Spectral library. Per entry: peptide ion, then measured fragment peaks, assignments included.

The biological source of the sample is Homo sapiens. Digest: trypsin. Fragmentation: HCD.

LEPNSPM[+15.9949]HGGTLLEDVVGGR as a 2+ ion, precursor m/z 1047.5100
#1 "129.102","16"
#2 "147.112","10"
#3 "175.119","22" y1
#4 "212.102","13" internal PN
#5 "289.161","15" y3
#6 "299.135","18" internal PNS
#7 "487.298","37" y5
#8 "602.323","14" y6
#9 "655.348","16" y13++
#10 "745.391","21" y15-CH4SO++
#11 "749.884","10"
#12 "777.390","25" y15++
#13 "788.906","13" y16-CH4SO++
#14 "790.922","13"
#15 "797.918","22"
#16 "798.415","24"
#17 "799.435","23"
#18 "820.906","11" y16++
#19 "844.446","11" y8
#20 "885.943","14"
#21 "894.455","90" y18-CH4SO++
#22 "917.452","12" y18-H2O++
#23 "917.951","19" y18-NH3++
#24 "918.436","12"
#25 "922.417","11" b8
#26 "926.452","100" y18++
#27 "1007.016","12"
#28 "1015.522","57" p-CH4SO++
#29 "1016.016","88" p-CH4SO++ M+1
#30 "1038.511","11" p-H2O++
#31 "1039.018","16" p-NH3++
#32 "1115.610","18" y11
#33 "1172.627","51" y12
#34 "1271.071","13"
#35 "1289.683","12"
#36 "1309.687","24" y13
#37 "1489.779","16" y15-CH4SO
#38 "1490.763","14"
#39 "1544.734","10"
#40 "1553.793","14" y15
Assignment confidence: 99%

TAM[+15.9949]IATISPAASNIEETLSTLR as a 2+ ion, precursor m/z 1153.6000
#1 "120.081","23"
#2 "129.102","24"
#3 "130.086","11"
#4 "136.075","20"
#5 "147.113","15"
#6 "175.119","22" y1
#7 "268.165","11"
#8 "288.203","10" y2
#9 "320.127","32" b3
#10 "332.163","12" internal AM[+15.9949]I
#11 "415.199","13" b4-H2O
#12 "433.211","16" b4
#13 "444.310","12"
#14 "486.239","12" b5-H2O
#15 "504.250","13" b5
#16 "516.246","12"
#17 "569.274","12"
#18 "587.286","35" b6-H2O
#19 "605.296","12" b6
#20 "611.369","14"
#21 "700.371","25" b7-H2O
#22 "787.391","10"
#23 "912.467","11"
#24 "920.983","17"
#25 "1017.503","11"
#26 "1035.555","11"
#27 "1145.570","12"
#28 "1243.619","10"
#29 "1255.647","10"
#30 "1262.667","20" y11
#31 "1263.654","13"
#32 "1333.689","15" y12
#33 "1391.757","11"
#34 "1404.713","11"
#35 "1501.783","95" y14
#36 "1588.817","100" y15
#37 "1701.902","19" y16
#38 "1802.950","17" y17
#39 "1803.938","20" y17 M+1
#40 "1873.968","11"
Assignment confidence: 90%

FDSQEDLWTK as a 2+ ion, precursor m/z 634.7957
#1 "101.071","7" Imm-Q
#2 "104.053","6"
#3 "105.067","6"
#4 "110.072","7"
#5 "116.071","8"
#6 "120.081","100" Imm-F
#7 "129.103","18" y1-H2O
#8 "130.087","13" y1-NH3
#9 "136.076","43"
#10 "143.082","6"
#11 "147.113","22" y1
#12 "159.092","6" Imm-W
#13 "161.092","9"
#14 "169.134","12"
#15 "175.119","8"
#16 "189.087","7"
#17 "191.119","6"
#18 "199.181","6"
#19 "207.113","6"
#20 "216.098","18" internal SQ
#21 "217.098","20"
#22 "217.138","12"
#23 "230.151","5" y2-H2O
#24 "235.108","31" a2
#25 "245.132","11"
#26 "248.161","17" y2
#27 "263.103","31" b2
#28 "350.135","5" b3
#29 "434.239","17" y3
#30 "460.177","5"
#31 "493.246","7"
#32 "547.324","8" y4
#33 "662.350","9" y5
#34 "791.392","22" y6
#35 "845.458","6"
#36 "902.422","7" y7-NH3
#37 "916.500","10"
#38 "1006.485","24" y8
#39 "1079.548","5"
#40 "1121.518","9" y9
Assignment confidence: 99%

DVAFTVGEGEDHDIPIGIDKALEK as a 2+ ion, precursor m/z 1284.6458
#1 "120.080","10" Imm-F
#2 "129.102","15" y1-H2O
#3 "187.108","27" a2
#4 "215.102","40" b2
#5 "249.122","11" internal FT
#6 "258.144","12" a3
#7 "286.140","83" b3
#8 "302.149","19" internal AFT-H2O
#9 "320.160","13" internal AFT
#10 "369.176","13"
#11 "389.239","11" y3
#12 "433.208","18" b4
#13 "460.276","35" y4
#14 "468.244","11"
#15 "485.270","11"
#16 "516.244","35" b5-H2O
#17 "534.256","20" b5
#18 "554.185","11"
#19 "588.371","38" y5
#20 "615.312","16" b6-H2O
#21 "624.372","19" internal PIGIDK
#22 "677.397","14"
#23 "695.410","18"
#24 "703.398","20" y6
#25 "740.249","26"
#26 "808.489","18"
#27 "853.335","19"
#28 "873.504","23" y8
#29 "937.538","23"
#30 "940.364","14"
#31 "952.400","12"
#32 "1065.630","10" y10-H2O
#33 "1083.640","100" y10
#34 "1196.722","25" y11
#35 "1372.560","45" b13
#36 "1448.809","20" y13
#37 "1457.659","16" a14
#38 "1485.649","35" b14
#39 "1749.888","16" y16
#40 "1935.988","12"
Assignment confidence: 99%